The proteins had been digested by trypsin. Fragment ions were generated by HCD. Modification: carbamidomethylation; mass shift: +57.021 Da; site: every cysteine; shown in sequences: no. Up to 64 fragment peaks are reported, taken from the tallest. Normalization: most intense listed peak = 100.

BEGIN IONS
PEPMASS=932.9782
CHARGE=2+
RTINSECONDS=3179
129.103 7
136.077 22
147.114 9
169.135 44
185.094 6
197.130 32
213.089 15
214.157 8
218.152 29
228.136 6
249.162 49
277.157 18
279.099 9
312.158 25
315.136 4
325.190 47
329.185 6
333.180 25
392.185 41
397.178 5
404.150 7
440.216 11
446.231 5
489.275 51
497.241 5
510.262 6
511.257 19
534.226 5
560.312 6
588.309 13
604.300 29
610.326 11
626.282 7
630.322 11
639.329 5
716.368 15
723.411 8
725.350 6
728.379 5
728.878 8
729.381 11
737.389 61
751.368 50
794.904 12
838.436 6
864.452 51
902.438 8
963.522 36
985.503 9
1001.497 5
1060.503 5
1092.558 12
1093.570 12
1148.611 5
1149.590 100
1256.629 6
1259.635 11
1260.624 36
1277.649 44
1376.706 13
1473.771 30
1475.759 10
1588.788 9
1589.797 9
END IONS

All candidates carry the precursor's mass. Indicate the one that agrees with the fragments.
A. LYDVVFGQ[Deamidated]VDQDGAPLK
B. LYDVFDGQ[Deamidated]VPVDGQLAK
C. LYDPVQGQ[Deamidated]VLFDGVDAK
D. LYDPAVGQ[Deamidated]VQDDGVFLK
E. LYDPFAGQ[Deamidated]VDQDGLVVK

LYDPVQGQ[Deamidated]VLFDGVDAK (C).

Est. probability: 99%
Peak assignments: 129.103 y1-H2O | 136.077 Y immonium | 147.114 y1 | 169.135 internal-PV-CO | 185.094 internal-DP-CO | 197.130 internal-PV | 213.089 internal-DP | 218.152 y2 | 228.136 internal-VQ | 249.162 a2 | 277.157 b2 | 279.099 internal-YD | 312.158 internal-DPV | 325.190 internal-PVQ | 333.180 y3 | 392.185 b3 | 440.216 internal-DPVQ | 489.275 y5 | 511.257 internal-PVQGQ[Deamidated] | 560.312 a5 | 588.309 b5 | 604.300 y6 | 610.326 internal-PVQGQ[Deamidated]V | 630.322 y12-H2O++ | 639.329 y12++ | 716.368 b6 | 728.379 y14-H2O++ | 728.878 y14-NH3++ | 729.381 y14-NH3++ isotope | 737.389 y14++ | 751.368 y7 | 794.904 y15++ | 864.452 y8 | 902.438 b8 | 963.522 y9 | 1001.497 b9 | 1092.558 y10 | 1093.570 y10 isotope | 1149.590 y11 | 1259.635 y12-H2O | 1260.624 y12-NH3 | 1277.649 y12 | 1376.706 y13 | 1473.771 y14 | 1588.788 y15 | 1589.797 y15 isotope